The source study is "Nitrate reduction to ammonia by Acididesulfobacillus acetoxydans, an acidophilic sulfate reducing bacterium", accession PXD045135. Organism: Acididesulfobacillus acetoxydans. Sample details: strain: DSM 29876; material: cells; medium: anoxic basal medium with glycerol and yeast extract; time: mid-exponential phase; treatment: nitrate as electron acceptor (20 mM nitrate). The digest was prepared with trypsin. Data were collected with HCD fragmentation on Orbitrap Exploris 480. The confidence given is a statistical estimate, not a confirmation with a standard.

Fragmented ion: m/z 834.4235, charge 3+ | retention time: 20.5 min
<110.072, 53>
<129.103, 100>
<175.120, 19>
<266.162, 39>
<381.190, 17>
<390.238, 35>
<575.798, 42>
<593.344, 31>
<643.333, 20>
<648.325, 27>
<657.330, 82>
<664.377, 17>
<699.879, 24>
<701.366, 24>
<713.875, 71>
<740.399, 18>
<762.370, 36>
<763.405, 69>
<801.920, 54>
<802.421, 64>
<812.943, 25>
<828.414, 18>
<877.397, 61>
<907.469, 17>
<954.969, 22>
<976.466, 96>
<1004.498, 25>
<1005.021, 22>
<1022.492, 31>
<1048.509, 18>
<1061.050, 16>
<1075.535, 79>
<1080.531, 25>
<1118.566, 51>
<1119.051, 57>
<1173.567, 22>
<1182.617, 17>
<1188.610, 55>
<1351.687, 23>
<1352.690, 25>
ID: HKDIVAGGEDKYLVVDEQDGSVK - 99%
Modifications: none | Theoretical neutral mass: 2500.2445 Da | Precursor mass error: +1.6 ppm | Matched intensity: 77% | Bonds covered: 15 of 22 | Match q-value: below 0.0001 | Source protein: Dimethyl sulfoxide reductase DmsA (DEACI_1722, A0A8S0WHC7) | Protein positions: 330-352 | Observed mass: 2500.249 Da | Order not fixed by the main ion series: G7-E9, E17-D19, G20-K23
Annotation:
mz,ion
110.072,imm. H
129.103,y1-H2O
266.162,b2
381.190,b3
390.238,y4
575.798,b11^2+
593.344,b5
648.325,b12-H2O^2+
657.330,b12^2+
664.377,b6
713.875,b13^2+
740.399,y13^2+
762.370,y7
763.405,b14^2+
812.943,b15^2+
828.414,parent-H2O^3+
877.397,y8
907.469,b9
954.969,y18^2+
976.466,y9
1004.498,y19^2+
1022.492,b10
1061.050,y20^2+
1075.535,y10
1118.566,y21^2+
1182.617,y22^2+
1188.610,y11
1351.687,y12
1352.690,y12 M+1